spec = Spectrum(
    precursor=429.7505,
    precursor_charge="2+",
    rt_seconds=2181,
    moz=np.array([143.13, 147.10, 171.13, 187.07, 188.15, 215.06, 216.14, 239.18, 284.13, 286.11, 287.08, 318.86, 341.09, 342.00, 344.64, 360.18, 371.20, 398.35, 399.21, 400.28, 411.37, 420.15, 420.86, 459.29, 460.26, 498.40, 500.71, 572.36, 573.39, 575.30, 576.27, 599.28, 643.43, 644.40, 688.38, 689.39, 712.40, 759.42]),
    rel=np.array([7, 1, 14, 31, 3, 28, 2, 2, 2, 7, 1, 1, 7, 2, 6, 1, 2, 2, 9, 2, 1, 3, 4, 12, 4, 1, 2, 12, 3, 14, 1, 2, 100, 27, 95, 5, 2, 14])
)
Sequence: VAIDEALK
Estimated probability: 0.99
Mods: none; Precursor error: +0.7 ppm; Share of listed intensity explained: 41%; Bonds covered: 6 of 7; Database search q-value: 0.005
Peak labels:
- a2, 143.13
- y1, 147.10
- b2, 171.13
- b3, 284.13
- y6++, 344.64
- b4, 399.21
- b4 isotope, 400.28
- parent-H2O++, 420.86
- y5, 575.30
- y5 isotope, 576.27
- b6, 599.28
- y6, 688.38
- y6 isotope, 689.39
- b7, 712.40
- y7, 759.42

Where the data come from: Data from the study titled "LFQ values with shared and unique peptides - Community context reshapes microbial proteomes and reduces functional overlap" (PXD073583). Sample details: medium: YCFA medium. Proteins were subjected to digestion with trypsin. The peptide ions were fragmented by CID. Fragments were measured at unit resolution, so match them within 0.5 m/z.